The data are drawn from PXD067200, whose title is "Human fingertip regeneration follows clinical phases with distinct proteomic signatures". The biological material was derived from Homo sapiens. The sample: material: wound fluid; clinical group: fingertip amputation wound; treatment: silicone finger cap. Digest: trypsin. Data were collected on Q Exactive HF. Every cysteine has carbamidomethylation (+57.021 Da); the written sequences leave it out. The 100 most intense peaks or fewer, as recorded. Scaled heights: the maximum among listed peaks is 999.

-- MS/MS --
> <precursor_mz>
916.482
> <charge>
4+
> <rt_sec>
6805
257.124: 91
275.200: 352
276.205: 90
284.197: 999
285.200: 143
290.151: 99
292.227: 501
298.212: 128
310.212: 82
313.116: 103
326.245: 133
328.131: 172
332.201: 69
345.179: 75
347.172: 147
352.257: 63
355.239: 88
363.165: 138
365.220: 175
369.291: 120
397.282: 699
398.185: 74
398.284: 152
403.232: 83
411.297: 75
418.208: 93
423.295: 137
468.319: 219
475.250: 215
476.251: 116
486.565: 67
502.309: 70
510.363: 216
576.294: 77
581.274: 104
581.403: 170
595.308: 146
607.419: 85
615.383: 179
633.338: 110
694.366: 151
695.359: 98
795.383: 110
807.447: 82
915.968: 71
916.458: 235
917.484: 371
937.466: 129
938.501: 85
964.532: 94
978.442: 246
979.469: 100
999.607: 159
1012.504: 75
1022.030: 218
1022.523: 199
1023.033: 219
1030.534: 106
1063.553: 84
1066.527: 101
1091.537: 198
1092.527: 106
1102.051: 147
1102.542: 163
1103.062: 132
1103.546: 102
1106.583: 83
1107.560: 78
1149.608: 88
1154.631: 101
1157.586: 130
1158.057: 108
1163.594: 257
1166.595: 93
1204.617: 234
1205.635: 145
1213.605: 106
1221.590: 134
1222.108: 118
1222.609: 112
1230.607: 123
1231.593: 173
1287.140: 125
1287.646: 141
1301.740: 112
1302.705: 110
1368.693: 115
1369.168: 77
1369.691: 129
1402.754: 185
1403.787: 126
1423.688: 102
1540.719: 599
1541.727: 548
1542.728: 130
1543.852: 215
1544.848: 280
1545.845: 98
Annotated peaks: y3 +FAK at 365.22; y5 +TE at 595.31; y6 +V at 694.37; y8 +NE at 937.47; y10 +LV at 1149.61; y20 2+ at 1230.61; y21 2+ +L at 1287.14; y22 2+ +Y at 1368.69; b3 +ALV at 284.20; b4 +L at 397.28; b5 +I at 510.36; b6 +A at 581.40; y4-H2O at 476.25; y11-NH3 at 1302.71; y19-NH3 2+ at 1158.06; y20-H2O 2+ at 1221.59; y23-H2O 2+ at 1423.69; b20-H2O 2+ at 1163.59; internal AFA at 290.15; internal LIA at 298.21; internal LVL at 326.25; internal FAQ at 347.17; internal AQY at 363.17; internal IAFA at 403.23; internal AFAQ at 418.21; b3 isotope at 285.20; b4 isotope at 398.28; y21 2+ isotope at 1287.65
Call: ALVLIAFAQYLQQCPFEDHVK(ac)LVNEVTEFAK
Reliability: 35%
Alternative assignments: none close